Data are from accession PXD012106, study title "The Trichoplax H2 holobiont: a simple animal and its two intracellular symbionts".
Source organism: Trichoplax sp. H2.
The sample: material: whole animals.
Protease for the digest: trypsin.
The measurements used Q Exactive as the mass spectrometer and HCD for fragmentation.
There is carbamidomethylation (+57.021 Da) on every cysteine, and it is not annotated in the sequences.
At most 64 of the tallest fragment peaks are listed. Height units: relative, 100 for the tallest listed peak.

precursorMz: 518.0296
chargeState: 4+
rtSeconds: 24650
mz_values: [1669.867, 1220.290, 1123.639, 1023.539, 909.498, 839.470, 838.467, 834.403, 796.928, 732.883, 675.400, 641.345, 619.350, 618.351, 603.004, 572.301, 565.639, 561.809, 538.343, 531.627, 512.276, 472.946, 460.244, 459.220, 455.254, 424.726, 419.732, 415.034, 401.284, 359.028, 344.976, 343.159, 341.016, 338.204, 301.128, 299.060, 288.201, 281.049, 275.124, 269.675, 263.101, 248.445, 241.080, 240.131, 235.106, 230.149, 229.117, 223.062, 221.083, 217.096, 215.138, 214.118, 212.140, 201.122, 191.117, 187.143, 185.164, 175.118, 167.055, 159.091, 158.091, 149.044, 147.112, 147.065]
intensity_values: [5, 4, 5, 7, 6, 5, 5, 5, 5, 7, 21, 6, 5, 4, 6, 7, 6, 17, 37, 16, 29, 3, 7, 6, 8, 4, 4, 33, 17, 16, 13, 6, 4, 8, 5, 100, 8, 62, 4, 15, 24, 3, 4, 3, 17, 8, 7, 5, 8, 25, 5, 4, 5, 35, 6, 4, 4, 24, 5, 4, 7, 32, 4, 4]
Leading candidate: FDITKNDLVNAYHHLLR (high)
Elemental formula: C94H145N27O26 | Theoretical neutral mass: 2068.0854 Da | Explained intensity: 41% | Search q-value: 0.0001 | Protein: Phosphatase PP2A regulatory subunit A/Splicing factor 3B subunit 1-like HEAT repeat domain-containing protein (TRIADDRAFT_35913, B3RW79) | Residues: 276-292
Ion assignments: y1+ +R (175.118), y2+ +L (288.201), y3+ +L (401.284), y4+ +H (538.343), y4++ (269.675), y5+ +H (675.400), y5++ (338.204), y6+ +Y (838.467), y6++ (419.732), y7+ +A (909.498), y7++ (455.254), y8+ +N (1023.539), y8++ (512.276), y9++ +V (561.809), y10++ +L (618.351), y12++ +ND (732.883), y13++ +K (796.928), y13+++ (531.627), y15+++ +IT (603.004), y16+++ +D (641.345), b2+ +FD (263.101), b7+ (834.403), y1-NH3+ (158.091), b4-H2O+ (459.220), a2+ (235.106), int. NDL (343.159), y6+ isotope (839.470)